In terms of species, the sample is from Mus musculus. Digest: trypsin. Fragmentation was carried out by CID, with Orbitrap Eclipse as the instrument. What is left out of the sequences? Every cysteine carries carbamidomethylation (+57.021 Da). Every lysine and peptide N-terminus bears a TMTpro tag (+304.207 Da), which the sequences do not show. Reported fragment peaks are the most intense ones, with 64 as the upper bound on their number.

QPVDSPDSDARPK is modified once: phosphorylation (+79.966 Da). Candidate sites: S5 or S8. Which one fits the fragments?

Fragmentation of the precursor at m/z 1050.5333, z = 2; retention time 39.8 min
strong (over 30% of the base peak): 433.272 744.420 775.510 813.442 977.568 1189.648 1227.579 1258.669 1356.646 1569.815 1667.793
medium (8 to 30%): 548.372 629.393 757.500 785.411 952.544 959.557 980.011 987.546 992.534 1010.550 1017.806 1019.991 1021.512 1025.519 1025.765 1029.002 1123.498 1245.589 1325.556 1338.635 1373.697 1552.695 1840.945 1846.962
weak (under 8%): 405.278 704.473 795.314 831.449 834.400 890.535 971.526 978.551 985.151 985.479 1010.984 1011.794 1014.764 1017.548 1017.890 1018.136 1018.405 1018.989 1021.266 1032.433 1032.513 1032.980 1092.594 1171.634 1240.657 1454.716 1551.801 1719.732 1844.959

Checked against y6 at 977.568, b7 at 1123.498 and y8 at 1189.648: S5 fits, no fit for S8. So it is S5: QPVDS(ph)PDSDARPK.

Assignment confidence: 0.99
What each peak is: [(548.372, "y2"), (704.473, "y3"), (775.510, "y4"), (890.535, "y5"), (977.568, "y6"), (1092.594, "y7"), (1189.648, "y8"), (1356.646, "y9"), (1667.793, "y12"), (834.400, "y12^2"), (433.272, "b1"), (629.393, "b3"), (744.420, "b4"), (1123.498, "b7"), (1325.556, "b9"), (1552.695, "b11"), (757.500, "y4-18"), (959.557, "y6-18"), (1171.634, "y8-18"), (1258.669, "y9-98"), (1338.635, "y9-18"), (1373.697, "y10-98"), (1569.815, "y12-98"), (785.411, "y12-98^2"), (813.442, "b5-98"), (1025.519, "b7-98"), (1227.579, "b9-98"), (1454.716, "b11-98"), (405.278, "a1")]